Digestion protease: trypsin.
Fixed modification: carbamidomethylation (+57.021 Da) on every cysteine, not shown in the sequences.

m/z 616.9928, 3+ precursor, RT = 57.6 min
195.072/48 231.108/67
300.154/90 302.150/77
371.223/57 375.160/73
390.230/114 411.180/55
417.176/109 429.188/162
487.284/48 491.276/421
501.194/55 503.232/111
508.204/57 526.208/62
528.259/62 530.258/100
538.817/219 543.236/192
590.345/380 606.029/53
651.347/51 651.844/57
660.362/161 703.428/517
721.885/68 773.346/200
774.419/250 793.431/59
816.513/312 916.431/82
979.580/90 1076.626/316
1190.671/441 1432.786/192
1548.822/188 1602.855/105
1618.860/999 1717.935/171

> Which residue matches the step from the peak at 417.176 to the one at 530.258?
Here the gap is 113.082, a match for leucine or isoleucine (L/I) with its residue mass of 113.084.

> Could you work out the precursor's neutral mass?
That works out to 1847.957 Da: (m/z − 1.00728) × 3.

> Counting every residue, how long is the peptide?
Its length is 16 residues.

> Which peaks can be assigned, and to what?
390.230 -> y3+, 491.276 -> y4+, 590.345 -> y5+, 703.428 -> y6+, 816.513 -> y7+, 979.580 -> y8+, 1076.626 -> y9+, 538.817 -> y9++, 1190.671 -> y10+, 660.362 -> y11++, 1432.786 -> y12+, 774.419 -> y13++, 1618.860 -> y14+, 1717.935 -> y15+, 302.150 -> b3+, 417.176 -> b4+, 530.258 -> b5+, 773.346 -> b7+, 651.347 -> y11-H2O++, 651.844 -> y11-NH3++, 300.154 -> ADL internal, 375.160 -> NPY internal, 487.284 -> PYIL internal

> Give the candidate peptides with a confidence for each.
MVADLENPYILVTDKK
Confidence in the match: 99%

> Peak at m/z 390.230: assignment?
For m/z 390.230, the assignment is y3+: the last 3 residues (DKK), charge 1+.

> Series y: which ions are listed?
y3, y4, y5, y6, y7, y8, y9, y10, y11, y12, y13, y14 and y15.

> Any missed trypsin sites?
Missed cleavage count: 1; located after K15.